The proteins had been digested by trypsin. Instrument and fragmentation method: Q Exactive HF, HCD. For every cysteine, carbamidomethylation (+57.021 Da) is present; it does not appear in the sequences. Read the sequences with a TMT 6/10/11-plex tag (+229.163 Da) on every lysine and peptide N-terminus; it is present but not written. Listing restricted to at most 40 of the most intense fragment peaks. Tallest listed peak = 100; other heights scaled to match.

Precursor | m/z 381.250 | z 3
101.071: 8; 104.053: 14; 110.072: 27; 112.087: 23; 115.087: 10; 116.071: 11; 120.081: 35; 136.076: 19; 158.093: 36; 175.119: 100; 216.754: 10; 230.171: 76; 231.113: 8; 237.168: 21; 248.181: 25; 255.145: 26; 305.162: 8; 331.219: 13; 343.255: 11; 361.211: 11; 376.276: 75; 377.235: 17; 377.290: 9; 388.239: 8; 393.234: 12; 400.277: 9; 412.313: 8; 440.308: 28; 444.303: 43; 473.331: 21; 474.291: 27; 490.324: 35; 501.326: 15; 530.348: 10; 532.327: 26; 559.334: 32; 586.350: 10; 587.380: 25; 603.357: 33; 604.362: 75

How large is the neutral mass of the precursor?
1140.728 Da, the result of (m/z minus 1.00728) times 3.

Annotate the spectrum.
| m/z | ion |
|---|---|
| 376.276 | y1 +K |
| 473.331 | y2 +P |
| 237.168 | y2++ |
| 530.348 | y3 +G |
| 331.219 | b1 +T |
| 444.303 | b2 +L |
| 230.171 | cleaved tag |

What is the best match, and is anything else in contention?
TLPAGPK
Match confidence: probable, 95%

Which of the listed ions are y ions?
y1, y2 and y3.

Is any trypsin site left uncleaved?
None present.

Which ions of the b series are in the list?
b1 and b2.